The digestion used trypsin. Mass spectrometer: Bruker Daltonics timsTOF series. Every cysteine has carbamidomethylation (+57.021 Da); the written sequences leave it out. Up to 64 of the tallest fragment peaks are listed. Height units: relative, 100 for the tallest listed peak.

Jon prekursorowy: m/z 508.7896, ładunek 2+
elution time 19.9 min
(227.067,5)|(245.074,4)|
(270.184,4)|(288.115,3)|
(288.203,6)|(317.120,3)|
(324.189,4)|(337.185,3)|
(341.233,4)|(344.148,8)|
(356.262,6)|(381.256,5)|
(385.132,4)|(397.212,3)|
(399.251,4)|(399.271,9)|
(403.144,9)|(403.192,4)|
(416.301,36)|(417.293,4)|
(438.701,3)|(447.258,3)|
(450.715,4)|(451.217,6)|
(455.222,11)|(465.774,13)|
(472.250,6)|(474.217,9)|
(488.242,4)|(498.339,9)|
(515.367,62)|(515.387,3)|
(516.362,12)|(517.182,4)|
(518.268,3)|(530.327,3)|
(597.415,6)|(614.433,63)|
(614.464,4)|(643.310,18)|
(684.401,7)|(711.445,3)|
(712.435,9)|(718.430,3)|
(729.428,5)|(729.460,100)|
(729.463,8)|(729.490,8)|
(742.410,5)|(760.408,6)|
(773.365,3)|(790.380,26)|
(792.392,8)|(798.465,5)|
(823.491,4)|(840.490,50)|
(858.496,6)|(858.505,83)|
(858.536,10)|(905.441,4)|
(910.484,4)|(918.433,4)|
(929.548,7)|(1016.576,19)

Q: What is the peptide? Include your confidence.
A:
1) SAEDVVKLR 99%

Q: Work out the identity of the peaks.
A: 288.203 y2, 416.301 y3, 515.367 y4, 614.433 y5, 729.463 y6, 858.505 y7, 929.548 y8, 288.115 b3, 403.144 b4, 399.271 y3-NH3, 498.339 y4-NH3, 597.415 y5-NH3, 711.445 y6-H2O, 712.435 y6-NH3, 840.490 y7-H2O, 385.132 b4-H2O, 1016.576 precursor, 344.148 internal EDV

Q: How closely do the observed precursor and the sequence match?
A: theoretical_mz=508.7904; error=-1.5 ppm.

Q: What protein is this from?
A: Isocitrate lyase (aceA, P0A9G6, Escherichia coli), residues 28 to 36.